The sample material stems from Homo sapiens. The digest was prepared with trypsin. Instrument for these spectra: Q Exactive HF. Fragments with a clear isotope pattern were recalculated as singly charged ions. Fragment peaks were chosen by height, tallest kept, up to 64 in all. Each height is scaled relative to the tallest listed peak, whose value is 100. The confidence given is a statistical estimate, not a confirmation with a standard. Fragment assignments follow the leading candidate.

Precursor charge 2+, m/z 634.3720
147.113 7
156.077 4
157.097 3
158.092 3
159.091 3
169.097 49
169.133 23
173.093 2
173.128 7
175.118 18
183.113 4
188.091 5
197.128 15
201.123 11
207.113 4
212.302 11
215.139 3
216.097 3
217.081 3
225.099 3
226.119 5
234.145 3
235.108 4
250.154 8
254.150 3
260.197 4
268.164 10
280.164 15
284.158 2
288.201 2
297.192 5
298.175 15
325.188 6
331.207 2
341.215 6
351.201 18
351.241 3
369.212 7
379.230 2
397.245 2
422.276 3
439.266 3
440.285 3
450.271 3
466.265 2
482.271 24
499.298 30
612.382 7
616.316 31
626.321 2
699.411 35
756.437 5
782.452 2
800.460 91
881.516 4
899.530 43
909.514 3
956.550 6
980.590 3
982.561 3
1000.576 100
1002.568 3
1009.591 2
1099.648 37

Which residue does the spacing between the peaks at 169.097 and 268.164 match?
A difference of 99.067 is observed; it matches valine (V), residue mass 99.068.

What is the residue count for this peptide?
13 residues.

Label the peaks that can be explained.
175.118 = y1, 331.207 = y3, 499.298 = y5, 612.382 = y6, 699.411 = y7, 800.460 = y8, 899.530 = y9, 450.271 = y9^2, 1000.576 = y10, 1099.648 = y11, 169.097 = b2, 268.164 = b3, 369.212 = b4, 158.092 = y1-17, 482.271 = y5-17, 782.452 = y8-18, 881.516 = y9-18, 982.561 = y10-18, 250.154 = b3-18, 351.201 = b4-18, 341.215 = a4, 157.097 = internal GV, 169.133 = internal PV-28, 173.128 = internal VT-28, 183.113 = internal VT-18, 197.128 = internal PV, 201.123 = internal VT, 226.119 = internal PAG, 280.164 = internal PVT-18, 298.175 = internal PVT, 325.188 = internal PAGV, 397.245 = internal PVTV

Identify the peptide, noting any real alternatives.
APVTVTSLPAGVR
ID confidence: 99%

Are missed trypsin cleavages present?
The peptide contains none.

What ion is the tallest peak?
The annotation at m/z 1000.576 is y10, which stands for the last 10 residues (TVTSLPAGVR), charge 1+.

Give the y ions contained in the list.
y1, y3, y5, y6, y7, y8, y9, y10 and y11.